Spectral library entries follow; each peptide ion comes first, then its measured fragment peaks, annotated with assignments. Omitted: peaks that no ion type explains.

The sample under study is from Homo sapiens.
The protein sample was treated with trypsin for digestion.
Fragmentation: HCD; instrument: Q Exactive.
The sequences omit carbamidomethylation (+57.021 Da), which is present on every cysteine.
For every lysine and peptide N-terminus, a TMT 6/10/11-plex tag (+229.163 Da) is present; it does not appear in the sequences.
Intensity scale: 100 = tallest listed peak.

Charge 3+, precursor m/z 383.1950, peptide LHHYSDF
  [110.071,92] = Imm-H
  [120.081,100] = Imm-F
  [136.075,30] = Imm-Y
  [166.086,15] = y(1)
  [230.169,16] = cleaved tag
  [240.660,1] = b(2)^2
  [273.134,3] = internal HY-CO
  [275.124,1] = internal HH
  [301.128,3] = internal HY
  [309.189,9] = b(3)^2
  [315.258,6] = a(1)
  [343.253,22] = b(1)
  [390.719,1] = b(4)^2
  [425.231,3] = b(5)-H2O^2
  [452.317,9] = a(2)
  [480.312,42] = b(2)
  [503.189,1] = internal HYSD
  [589.376,3] = a(3)
  [617.370,5] = b(3)
Probability correct: 0.95

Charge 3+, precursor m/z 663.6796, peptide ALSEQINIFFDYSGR
  [101.071,20] = Imm-Q
  [102.055,20] = Imm-E
  [112.087,7] = Imm-R-NH3
  [120.080,57] = Imm-F
  [136.075,28] = Imm-Y
  [158.092,14] = y(1)-NH3
  [175.118,22] = y(1)
  [183.112,8] = internal LS-H2O
  [200.138,17] = internal IN-CO
  [201.122,5] = internal LS
  [215.113,6] = y(2)-NH3
  [228.133,18] = internal IN
  [230.169,24] = cleaved tag
  [232.139,6] = y(2)
  [251.101,7] = internal YS
  [263.101,5] = internal FD
  [267.148,9] = internal FF-CO
  [295.142,4] = internal FF
  [301.206,16] = b(1)
  [302.144,11] = y(3)-NH3
  [319.171,8] = y(3)
  [386.294,5] = a(2)
  [410.169,12] = internal FFD
  [414.290,30] = b(2)
  [465.206,5] = y(4)-NH3
  [473.327,4] = a(3)
  [482.234,60] = y(4)
  [483.311,18] = b(3)-H2O
  [501.321,34] = b(3)
  [597.260,22] = y(5)
  [602.369,13] = a(4)
  [612.353,7] = b(4)-H2O
  [630.363,61] = b(4)
  [730.427,20] = a(5)
  [740.413,5] = b(5)-H2O
  [744.328,36] = y(6)
  [758.421,100] = b(5)
  [871.505,16] = b(6)
  [891.395,47] = y(7)
  [985.548,20] = b(7)
  [1004.479,10] = y(8)
  [1101.493,4] = y(9)-NH3
  [1118.522,14] = y(9)
Probability correct: 0.99